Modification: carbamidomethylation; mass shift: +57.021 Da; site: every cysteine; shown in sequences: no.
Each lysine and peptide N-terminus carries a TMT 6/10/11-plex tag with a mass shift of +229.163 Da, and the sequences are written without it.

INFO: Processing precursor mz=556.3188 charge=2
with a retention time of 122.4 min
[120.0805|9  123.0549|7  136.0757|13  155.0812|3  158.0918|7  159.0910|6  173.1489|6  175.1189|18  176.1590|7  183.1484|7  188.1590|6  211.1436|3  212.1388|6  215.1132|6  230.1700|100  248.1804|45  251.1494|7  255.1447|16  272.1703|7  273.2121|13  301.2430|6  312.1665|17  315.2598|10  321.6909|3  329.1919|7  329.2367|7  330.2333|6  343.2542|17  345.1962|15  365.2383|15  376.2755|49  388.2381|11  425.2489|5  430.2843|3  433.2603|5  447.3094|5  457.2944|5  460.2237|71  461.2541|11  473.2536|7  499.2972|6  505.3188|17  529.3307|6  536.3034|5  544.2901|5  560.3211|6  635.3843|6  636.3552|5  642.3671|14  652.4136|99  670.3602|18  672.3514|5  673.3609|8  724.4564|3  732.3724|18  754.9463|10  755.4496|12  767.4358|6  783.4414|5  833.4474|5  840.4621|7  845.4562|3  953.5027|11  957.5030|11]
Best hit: DDIPGLPR
How sure: 0.45
Alternatives: DDIPLGPR (prob. 0.40); DDPIGLPR (prob. 0.10)
The peaks leave doubt about the order of one residue pair.
Fragment assignments (top candidate): 175.1189 = y1; 272.1703 = y2; 652.4136 = y6; 767.4358 = y7; 345.1962 = b1; 460.2237 = b2; 670.3602 = b4; 840.4621 = b6; 158.0918 = y1-NH3; 255.1447 = y2-NH3; 425.2489 = y4-NH3; 635.3843 = y6-NH3; 642.3671 = a4; 230.1700 = tag ion

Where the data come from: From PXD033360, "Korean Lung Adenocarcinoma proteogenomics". Derived from Homo sapiens. Proteogenomic study of lung adenocarcinoma in never-smokers lacking EGFR and ALK alterations, integrating genome, transcriptome and TMT-based proteome and phosphoproteome of tumors and adjacent normal tissue. Tumors were classified into proliferation, immune, angiogenesis and metabolism subgroups with distinct outcomes. Each run is one high-pH fraction of a TMT 10-plex set mixing several patients' samples. Experimental condition: material: lung tissue; clinical group: never-smoker lung adenocarcinoma without EGFR or ALK alteration; extract: tryptic peptides, high-pH reversed-phase fraction, global proteome; fraction: 19. Protease: trypsin. How were the spectra acquired? On Q Exactive, using HCD.